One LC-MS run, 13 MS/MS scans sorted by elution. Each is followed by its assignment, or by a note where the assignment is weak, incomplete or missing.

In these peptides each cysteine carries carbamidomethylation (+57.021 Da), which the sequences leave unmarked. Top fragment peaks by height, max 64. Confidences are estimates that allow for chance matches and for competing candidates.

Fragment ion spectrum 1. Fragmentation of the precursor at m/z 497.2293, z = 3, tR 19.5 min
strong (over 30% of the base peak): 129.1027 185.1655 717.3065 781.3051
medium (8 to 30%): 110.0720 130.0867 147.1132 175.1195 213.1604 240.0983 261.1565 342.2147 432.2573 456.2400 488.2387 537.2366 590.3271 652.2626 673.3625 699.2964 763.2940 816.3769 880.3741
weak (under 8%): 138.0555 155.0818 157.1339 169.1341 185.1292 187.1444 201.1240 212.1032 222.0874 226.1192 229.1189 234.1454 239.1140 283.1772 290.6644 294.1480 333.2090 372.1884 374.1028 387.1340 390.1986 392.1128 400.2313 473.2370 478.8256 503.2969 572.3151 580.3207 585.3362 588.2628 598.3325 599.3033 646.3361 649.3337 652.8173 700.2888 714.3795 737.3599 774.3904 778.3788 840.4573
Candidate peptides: no reliable match

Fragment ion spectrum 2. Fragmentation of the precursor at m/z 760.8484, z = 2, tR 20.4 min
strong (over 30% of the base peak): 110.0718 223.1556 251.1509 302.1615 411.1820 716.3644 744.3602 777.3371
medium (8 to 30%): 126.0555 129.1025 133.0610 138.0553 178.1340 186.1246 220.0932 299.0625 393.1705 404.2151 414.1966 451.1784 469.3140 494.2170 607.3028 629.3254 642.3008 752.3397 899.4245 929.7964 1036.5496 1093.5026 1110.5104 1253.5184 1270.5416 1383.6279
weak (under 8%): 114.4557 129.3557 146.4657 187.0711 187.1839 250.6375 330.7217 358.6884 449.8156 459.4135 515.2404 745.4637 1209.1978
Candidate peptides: unassigned

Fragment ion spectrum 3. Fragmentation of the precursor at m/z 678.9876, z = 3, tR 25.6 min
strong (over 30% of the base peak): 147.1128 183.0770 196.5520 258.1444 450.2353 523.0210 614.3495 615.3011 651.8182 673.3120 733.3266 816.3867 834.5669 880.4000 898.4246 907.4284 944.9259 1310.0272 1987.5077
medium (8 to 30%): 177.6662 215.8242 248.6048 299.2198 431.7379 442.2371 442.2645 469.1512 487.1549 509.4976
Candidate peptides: unidentified

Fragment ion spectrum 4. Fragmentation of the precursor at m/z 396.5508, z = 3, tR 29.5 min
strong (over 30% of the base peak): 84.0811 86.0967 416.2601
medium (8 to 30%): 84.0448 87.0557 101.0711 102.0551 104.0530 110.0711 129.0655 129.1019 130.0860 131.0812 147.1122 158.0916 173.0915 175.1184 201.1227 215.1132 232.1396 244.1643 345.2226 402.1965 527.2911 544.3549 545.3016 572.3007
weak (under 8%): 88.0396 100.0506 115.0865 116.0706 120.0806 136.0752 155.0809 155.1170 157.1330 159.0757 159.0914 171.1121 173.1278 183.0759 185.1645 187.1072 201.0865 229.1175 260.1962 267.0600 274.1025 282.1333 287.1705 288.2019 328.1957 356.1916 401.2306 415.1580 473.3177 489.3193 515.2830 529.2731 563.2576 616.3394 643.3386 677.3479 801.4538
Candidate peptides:
- SAVEKQQELR (probable, 85%)
Mods: none
Fragment matches: {"y1": 175.12, "y2": 288.20, "y4": 545.30, "y6": 801.45, "y6^2+": 401.23, "b2": 159.08, "b5": 515.28, "b6": 643.34, "y1-17": 158.09, "y4-18": 527.29, "a2": 131.08, "imm(E-18)": 84.04, "imm(K-17)": 84.08, "imm(L/I)": 86.10, "imm(Q)": 101.07, "imm(E)": 102.06}

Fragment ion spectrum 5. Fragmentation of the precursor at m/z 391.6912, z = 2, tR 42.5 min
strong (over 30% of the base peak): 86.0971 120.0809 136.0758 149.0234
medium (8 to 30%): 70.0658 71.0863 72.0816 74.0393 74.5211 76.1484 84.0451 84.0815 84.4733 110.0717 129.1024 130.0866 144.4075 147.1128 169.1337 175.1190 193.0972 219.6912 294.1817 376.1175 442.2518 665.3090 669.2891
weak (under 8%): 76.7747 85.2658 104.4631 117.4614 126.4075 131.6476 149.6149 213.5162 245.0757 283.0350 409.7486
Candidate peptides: no reliable match

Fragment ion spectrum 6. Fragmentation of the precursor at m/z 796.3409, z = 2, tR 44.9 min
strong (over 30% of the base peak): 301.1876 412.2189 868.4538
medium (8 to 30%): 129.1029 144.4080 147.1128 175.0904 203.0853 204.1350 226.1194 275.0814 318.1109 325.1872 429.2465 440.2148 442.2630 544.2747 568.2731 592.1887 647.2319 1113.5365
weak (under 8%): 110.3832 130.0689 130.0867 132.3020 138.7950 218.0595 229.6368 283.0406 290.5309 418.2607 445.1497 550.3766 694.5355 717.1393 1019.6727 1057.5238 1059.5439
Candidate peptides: no peptide assigned

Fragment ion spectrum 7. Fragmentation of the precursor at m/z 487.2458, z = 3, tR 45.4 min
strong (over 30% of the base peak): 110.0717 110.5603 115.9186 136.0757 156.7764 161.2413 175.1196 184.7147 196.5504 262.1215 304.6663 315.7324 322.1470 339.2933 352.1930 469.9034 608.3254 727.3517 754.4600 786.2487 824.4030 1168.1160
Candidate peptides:
- GRDHGLPGYNAFR (likely, 80%)
Fragment matches: {"y1": 175.12, "y6": 727.35, "y7": 824.40, "b5^2+": 262.12, "imm(H)": 110.07, "imm(Y)": 136.08}

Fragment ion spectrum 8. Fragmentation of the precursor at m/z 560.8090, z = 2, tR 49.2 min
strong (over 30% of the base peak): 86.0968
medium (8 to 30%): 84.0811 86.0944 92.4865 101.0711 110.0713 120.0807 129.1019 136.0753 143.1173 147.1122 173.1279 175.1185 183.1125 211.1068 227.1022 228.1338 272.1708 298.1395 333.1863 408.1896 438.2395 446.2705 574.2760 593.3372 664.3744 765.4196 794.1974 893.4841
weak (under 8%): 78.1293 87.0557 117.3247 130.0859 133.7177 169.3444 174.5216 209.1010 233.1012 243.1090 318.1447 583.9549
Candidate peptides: no confident match

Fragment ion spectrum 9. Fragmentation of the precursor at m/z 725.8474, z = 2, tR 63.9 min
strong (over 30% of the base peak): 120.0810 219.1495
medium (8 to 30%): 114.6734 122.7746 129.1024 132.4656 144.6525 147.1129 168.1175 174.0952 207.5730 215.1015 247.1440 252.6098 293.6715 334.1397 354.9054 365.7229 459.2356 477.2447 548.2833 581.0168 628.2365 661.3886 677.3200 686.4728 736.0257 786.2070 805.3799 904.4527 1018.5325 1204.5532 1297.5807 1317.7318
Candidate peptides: no peptide assigned

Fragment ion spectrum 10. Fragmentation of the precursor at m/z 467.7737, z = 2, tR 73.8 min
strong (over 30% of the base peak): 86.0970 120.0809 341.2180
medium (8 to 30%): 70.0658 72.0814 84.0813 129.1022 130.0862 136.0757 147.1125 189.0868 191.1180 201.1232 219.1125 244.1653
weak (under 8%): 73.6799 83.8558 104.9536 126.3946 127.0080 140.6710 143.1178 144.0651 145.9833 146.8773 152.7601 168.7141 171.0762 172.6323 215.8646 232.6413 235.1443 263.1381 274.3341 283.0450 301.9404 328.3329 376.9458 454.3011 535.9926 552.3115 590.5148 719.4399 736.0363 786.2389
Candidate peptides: none found

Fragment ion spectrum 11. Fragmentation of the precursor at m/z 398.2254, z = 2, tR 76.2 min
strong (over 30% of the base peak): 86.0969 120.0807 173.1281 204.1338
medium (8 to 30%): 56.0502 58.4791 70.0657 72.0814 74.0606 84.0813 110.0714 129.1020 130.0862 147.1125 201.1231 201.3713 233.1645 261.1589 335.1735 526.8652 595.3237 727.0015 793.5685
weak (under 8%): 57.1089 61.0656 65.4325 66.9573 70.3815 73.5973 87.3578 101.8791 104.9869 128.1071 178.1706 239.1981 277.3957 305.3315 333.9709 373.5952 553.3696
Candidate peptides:
- SILFMGK (possible, 45%)
Fragment matches: {"y1": 147.11, "y2": 204.13, "y3": 335.17, "y5": 595.32, "b2": 201.12, "y1-18": 129.10, "y1-17": 130.09, "a2": 173.13, "int LF-28": 233.16, "int LF": 261.16, "imm(K-17)": 84.08, "imm(L/I)": 86.10, "imm(F)": 120.08}

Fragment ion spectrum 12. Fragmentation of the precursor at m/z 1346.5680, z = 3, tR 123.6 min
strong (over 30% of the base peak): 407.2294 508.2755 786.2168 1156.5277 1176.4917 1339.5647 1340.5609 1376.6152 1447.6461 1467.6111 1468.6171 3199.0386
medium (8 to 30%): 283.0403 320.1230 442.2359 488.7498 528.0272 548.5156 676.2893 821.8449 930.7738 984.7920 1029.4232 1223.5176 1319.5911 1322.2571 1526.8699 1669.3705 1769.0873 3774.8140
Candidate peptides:
- [Acetyl]-SGFDNLHTDFYQSSYSVDDQNQAGYGYNNAETPYK (probable, 90%)
Mods: acetylation on the N-terminus
Fragment matches: {"y3": 407.23, "y4": 508.28, "y10": 1156.53, "y11": 1319.59, "y12": 1376.62, "y13": 1447.65, "b6": 676.29, "b9": 1029.42, "b10": 1176.49, "b11": 1339.56, "b12": 1467.61, "prec-18^3+": 1340.56, "int GFD": 320.12, "b12 isotope": 1468.62}

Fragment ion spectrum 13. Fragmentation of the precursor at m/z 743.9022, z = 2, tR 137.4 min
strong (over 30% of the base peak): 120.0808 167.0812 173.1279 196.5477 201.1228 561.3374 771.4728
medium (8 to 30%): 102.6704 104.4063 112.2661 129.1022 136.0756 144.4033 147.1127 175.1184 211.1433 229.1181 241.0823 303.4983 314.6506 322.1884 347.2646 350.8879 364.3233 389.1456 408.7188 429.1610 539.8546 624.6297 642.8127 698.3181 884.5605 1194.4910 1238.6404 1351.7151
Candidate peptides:
- QMEVDIPLPFVAK (probable, 90%)
Mods: none
Fragment matches: {"y1": 147.11, "y5": 561.34, "y7": 771.47, "y8": 884.56, "b3": 389.15, "y1-18": 129.10, "y2-17": 201.12, "b6-18": 698.32, "imm(F)": 120.08}

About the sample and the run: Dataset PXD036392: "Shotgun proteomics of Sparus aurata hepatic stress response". The sample was prepared from Sparus aurata. Conditions of this sample: material: liver; trial: overcrowding; time: 54 days. Proteins were digested with trypsin. Data acquired on Q Exactive.